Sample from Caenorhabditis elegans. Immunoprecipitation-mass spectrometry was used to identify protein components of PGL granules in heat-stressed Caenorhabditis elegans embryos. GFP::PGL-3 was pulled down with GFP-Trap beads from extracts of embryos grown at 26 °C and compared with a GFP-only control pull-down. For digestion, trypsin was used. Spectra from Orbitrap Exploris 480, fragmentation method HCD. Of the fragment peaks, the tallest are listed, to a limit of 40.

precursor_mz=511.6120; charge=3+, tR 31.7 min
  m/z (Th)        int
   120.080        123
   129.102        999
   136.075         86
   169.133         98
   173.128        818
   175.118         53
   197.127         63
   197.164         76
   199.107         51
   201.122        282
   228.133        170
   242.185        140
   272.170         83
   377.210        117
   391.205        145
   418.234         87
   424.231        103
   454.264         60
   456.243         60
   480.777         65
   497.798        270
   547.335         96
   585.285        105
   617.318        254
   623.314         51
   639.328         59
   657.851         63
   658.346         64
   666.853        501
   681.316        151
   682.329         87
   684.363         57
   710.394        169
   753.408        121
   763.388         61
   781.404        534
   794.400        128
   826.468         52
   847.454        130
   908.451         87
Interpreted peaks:
- immonium F, 120.080
- immonium Y, 136.075
- a2, 173.128
- y1, 175.118
- b2, 201.122
- y2, 272.170
- y6^2, 424.231
- y7^2, 480.777
- y4, 547.335
- y10^2, 617.318
- y11-H2O^2, 657.851
- y11-NH3^2, 658.346
- y11^2, 666.853
- y5, 710.394
- y6, 847.454
Interpretation: TVVGTDLHYFKPR [very high]
Chemical formula: C71H109N19O19
Precursor mass error: -0.4 ppm
Bonds covered: 8 of 12
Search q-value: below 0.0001
From protein: Lipase_3 domain-containing protein (CELE_W06B4.1, Q23196)
Protein positions: 62-74